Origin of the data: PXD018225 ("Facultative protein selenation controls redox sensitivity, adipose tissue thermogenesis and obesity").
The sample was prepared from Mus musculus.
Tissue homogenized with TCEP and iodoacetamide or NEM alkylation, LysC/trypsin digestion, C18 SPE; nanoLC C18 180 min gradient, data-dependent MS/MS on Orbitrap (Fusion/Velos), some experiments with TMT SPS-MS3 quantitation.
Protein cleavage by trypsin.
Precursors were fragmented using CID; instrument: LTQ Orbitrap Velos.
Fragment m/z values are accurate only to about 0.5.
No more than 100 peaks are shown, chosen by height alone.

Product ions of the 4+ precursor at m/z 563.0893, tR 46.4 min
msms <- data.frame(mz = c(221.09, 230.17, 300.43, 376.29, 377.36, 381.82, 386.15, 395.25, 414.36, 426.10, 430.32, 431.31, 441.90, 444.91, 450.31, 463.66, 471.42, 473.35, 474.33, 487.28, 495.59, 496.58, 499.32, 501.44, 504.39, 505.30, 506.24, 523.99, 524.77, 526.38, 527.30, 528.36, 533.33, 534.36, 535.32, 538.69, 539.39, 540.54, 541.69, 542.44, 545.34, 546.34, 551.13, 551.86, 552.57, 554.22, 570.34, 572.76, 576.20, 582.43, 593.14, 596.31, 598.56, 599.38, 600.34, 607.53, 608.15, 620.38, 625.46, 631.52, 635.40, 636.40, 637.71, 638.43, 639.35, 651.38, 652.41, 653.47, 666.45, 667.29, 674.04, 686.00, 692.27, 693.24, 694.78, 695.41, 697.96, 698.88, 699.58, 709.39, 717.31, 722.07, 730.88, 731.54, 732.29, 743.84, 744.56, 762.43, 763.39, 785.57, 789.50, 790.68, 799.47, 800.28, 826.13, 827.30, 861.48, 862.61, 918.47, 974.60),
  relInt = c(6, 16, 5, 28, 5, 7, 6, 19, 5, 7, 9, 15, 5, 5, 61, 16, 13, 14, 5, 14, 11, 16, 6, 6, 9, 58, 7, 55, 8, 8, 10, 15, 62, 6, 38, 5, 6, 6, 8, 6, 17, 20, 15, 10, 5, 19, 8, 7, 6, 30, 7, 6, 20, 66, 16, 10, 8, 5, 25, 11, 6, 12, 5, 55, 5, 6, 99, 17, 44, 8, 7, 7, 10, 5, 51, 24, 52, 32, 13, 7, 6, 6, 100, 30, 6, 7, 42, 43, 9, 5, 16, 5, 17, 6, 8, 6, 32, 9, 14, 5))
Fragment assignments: 376.29 -> y1 +K[TMT6plex]; 505.30 -> y2 +E; 652.41 -> y3 +F; 789.50 -> y4 +H; 395.25 -> y4^2; 918.47 -> y5 +E; 638.43 -> y6^2 +K[TMT6plex]; 694.78 -> y7^2 +I; 744.56 -> y8^2 +V; 826.13 -> y9^2 +Y; 414.36 -> b2 +[TMT6plex]-IA; 528.36 -> b3 +N; 599.38 -> b4 +A; 762.43 -> b5 +Y; 431.31 -> b6^2 +V; 974.60 -> b7 +I; 666.45 -> b8^2 +K[TMT6plex]; 730.88 -> b9^2 +E; 799.47 -> b10^2 +H; 533.33 -> b10^3; 487.28 -> y2-H2O; 635.40 -> y3-NH3; 582.43 -> b11^3 or b4-NH3; 861.48 -> b6 or y10^2; 377.36 -> y1 isotope; 506.24 -> y2 isotope; 600.34 -> b4 isotope; 653.47 -> y3 isotope; 763.39 -> b5 isotope; 790.68 -> y4 isotope
Candidates:
  [TMT6plex]-IANAYVIK[TMT6plex]EHFEK[TMT6plex], secure
Molecular formula: C97[13C]12H172N21[15N]3O26; Backbone bonds with an ion: 11 of 12; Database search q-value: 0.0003; Protein match: Regulator of microtubule dynamics protein 1 (Rmdn1, Q9DCV4); Location: 179-191; Taxon: Mus musculus; Precursor neutral mass: 2248.328 Da; Order not shown by the fragments: I1-A2